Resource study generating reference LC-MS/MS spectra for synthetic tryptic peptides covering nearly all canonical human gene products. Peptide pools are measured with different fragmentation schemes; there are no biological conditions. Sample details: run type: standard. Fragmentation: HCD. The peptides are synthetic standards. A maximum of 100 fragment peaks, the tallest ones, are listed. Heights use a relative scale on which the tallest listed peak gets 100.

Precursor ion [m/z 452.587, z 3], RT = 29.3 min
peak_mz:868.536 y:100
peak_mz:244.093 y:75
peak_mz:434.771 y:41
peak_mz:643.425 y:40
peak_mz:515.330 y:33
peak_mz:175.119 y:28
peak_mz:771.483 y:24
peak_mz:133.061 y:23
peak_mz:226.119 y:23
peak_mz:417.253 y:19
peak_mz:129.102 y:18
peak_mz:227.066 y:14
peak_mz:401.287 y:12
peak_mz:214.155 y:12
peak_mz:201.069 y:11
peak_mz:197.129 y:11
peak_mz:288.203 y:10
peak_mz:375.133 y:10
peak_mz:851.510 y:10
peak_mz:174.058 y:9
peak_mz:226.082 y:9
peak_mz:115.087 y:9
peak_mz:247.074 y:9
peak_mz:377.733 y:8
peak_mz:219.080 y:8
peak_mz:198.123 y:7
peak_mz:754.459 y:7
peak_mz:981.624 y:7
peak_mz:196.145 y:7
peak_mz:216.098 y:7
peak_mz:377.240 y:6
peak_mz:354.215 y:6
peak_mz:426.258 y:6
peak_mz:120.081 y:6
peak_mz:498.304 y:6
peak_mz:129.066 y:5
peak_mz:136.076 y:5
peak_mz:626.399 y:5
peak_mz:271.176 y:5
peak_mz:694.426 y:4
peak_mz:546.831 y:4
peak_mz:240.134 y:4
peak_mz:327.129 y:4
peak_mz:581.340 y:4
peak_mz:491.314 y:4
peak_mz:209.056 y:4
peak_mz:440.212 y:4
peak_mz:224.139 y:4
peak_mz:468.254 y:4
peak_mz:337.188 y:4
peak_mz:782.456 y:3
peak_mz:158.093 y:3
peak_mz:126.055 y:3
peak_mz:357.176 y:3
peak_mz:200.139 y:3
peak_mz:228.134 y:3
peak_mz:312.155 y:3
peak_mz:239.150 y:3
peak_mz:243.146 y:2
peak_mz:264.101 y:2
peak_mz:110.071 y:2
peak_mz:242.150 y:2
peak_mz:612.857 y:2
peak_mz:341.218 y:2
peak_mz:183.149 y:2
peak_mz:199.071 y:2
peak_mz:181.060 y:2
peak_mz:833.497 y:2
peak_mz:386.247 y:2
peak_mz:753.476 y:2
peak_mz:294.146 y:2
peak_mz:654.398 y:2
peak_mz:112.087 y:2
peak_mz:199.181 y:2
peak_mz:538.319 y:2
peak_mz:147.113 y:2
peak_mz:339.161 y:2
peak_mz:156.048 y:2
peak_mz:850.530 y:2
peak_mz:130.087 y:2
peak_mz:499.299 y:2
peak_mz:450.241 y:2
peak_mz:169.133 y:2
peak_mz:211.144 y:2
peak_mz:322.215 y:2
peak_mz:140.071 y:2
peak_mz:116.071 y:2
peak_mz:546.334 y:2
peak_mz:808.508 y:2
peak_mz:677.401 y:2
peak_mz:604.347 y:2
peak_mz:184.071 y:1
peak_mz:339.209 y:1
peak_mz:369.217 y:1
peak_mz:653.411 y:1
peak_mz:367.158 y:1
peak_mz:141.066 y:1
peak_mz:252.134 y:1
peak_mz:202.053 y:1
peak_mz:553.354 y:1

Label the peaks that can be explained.
175.119 is y1 +R, 288.203 is y2 +L, 401.287 is y3 +L, 515.330 is y4 +N, 643.425 is y5 +K, 322.215 is y5^2, 771.483 is y6 +Q, 386.247 is y6^2, 868.536 is y7 +P, 434.771 is y7^2, 981.624 is y8 +L, 491.314 is y8^2, 612.857 is y10^2 +DQ, 247.074 is b2 +MD, 375.133 is b3 +Q, 158.093 is y1-NH3, 271.176 is y2-NH3, 498.304 is y4-NH3, 626.399 is y5-NH3, 754.459 is y6-NH3, 377.733 is y6-NH3^2, 851.510 is y7-NH3, 426.258 is y7-NH3^2, 546.831 is y9-NH3^2, 604.347 is y10-NH3^2, 219.080 is a2, 183.149 is internal-LP-CO, 198.123 is internal-PQ-CO, 200.139 is internal-NL-CO, 211.144 is internal-LP, 214.155 is internal-QL-CO, 216.098 is internal-DQ-CO, 226.119 is internal-PQ, 228.134 is internal-NL, 242.150 is internal-QL, 243.146 is internal-KN, 244.093 is internal-DQ, 341.218 is internal-NLL, 354.215 is internal-PQK, 357.176 is internal-DQL, 468.254 is internal-PQKN, 581.340 is internal-PQKNL, 694.426 is internal-PQKNLL, 112.087 is imm R-NH3

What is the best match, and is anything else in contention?
* MDQLPQKNLLR - 99%

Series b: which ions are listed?
b2 and b3.

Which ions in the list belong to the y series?
y1, y2, y3, y4, y5, y6, y7, y8 and y10.